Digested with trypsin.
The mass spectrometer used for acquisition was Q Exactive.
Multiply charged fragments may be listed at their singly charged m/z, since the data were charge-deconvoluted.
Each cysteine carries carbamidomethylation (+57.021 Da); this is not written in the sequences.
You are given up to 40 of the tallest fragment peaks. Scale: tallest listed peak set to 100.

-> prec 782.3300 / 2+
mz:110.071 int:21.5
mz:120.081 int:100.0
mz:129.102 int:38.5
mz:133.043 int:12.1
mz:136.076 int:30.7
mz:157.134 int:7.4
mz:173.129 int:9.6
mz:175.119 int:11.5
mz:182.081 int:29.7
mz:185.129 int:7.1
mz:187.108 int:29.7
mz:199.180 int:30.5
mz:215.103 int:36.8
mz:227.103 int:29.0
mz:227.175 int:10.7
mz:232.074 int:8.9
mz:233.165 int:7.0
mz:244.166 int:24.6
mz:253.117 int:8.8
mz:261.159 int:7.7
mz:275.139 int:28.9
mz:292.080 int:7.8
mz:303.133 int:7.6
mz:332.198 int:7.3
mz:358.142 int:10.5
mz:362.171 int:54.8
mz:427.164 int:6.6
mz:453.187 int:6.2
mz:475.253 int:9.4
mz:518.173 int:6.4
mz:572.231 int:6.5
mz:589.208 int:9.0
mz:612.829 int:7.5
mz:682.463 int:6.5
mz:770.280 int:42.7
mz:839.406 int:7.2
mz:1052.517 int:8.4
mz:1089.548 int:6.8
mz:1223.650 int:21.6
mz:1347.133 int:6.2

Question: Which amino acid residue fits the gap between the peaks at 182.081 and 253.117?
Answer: The gap is 71.036, which matches alanine (A), residue mass 71.037.

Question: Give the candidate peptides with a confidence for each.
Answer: DVFISTMPEMCAY, probability 99%

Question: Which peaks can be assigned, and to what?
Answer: 120.081 imm(F) | 133.043 imm(C(cam)) | 136.076 imm(Y) | 182.081 y1+ | 187.108 a2+ | 215.103 b2+ | 227.103 internal PE | 232.074 internal CA | 233.165 internal FI-CO | 253.117 y2+ | 261.159 internal FI | 292.080 internal MC | 358.142 internal MPE | 362.171 b3+ | 475.253 b4+ | 518.173 internal PEMC | 589.208 internal PEMCA | 770.280 y6+